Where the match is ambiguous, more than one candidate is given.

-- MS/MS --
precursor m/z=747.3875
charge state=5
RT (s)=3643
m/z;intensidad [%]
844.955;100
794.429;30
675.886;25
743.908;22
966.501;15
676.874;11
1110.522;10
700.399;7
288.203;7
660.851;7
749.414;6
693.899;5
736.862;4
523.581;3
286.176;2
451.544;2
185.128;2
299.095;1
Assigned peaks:
288.203: y2 +LR
700.399: y12++
743.908: y13++ +S
794.429: y14++ +T
844.955: y15++ +T
185.128: b2 +LA
286.176: b3 +T
Sequences that fit: {"LATPTYGDLNHLVSATM(+15.99)SGVTTSLRFPGQLNADLR": "60%", "something else": "40%"}

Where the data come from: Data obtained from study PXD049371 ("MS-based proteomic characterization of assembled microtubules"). Species: Bos taurus. Proteolysis was carried out with trypsin. The instrument in this experiment was Q Exactive HF.